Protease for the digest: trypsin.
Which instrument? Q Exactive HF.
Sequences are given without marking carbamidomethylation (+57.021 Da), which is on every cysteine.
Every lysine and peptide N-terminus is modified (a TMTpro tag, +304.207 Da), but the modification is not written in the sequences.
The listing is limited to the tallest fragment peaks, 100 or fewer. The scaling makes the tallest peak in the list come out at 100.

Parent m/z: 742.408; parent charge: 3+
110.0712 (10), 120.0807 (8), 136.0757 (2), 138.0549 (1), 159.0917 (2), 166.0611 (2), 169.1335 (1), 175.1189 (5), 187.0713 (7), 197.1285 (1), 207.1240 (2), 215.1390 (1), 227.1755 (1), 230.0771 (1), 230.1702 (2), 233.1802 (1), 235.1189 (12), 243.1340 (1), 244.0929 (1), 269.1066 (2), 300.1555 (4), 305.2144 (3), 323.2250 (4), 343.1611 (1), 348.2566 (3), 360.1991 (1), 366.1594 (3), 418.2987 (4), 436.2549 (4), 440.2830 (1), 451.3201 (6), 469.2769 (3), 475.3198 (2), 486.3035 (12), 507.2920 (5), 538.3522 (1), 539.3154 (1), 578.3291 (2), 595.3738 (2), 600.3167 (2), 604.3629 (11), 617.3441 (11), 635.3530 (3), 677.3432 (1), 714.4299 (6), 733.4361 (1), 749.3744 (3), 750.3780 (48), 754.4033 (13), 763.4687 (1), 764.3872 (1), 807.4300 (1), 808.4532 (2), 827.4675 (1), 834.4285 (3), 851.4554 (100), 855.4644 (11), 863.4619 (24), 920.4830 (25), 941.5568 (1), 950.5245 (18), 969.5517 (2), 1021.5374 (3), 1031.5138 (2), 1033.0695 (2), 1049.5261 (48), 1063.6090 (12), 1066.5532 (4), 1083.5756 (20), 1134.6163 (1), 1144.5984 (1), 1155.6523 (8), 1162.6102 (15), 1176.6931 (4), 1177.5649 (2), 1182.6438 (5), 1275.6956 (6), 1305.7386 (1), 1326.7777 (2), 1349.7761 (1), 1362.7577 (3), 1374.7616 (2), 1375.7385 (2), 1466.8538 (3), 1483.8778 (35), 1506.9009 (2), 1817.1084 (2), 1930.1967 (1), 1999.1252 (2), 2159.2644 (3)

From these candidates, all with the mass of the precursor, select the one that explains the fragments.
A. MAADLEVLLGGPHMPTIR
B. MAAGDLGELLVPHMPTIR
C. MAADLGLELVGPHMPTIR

The answer is B, MAAGDLGELLVPHMPTIR. How many b and y ions does each candidate match? 9 for A, 21 for B and 11 for C.

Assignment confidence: very high
Peaks accounted for:
110.07: immonium H
169.13: int. VP-CO
175.12: y1
187.07: int. GE
197.13: int. VP
207.12: int. PH-CO
215.14: int. TI
227.18: int. LL
235.12: int. PH
243.13: int. EL
244.09: int. AGD
269.11: int. HM
300.16: int. LGE
305.21: intact tag
343.16: int. GDLG
366.16: int. PHM
436.25: b1
469.28: y4-NH3
486.30: y4
507.29: b2
578.33: b3
600.32: y5-NH3
617.34: y5
635.35: b4
677.34: int. PHMPTI
750.38: b5
754.40: y6
834.43: y7-NH3
851.46: y7
863.46: b6
920.48: b7
950.52: y8
1021.54: a8
1031.51: b8-H2O
1049.53: b8
1063.61: y9
1134.62: a9
1144.60: b9-H2O
1162.61: b9
1176.69: y10
1275.70: b10
1305.74: y11
1362.76: y12
1374.76: b11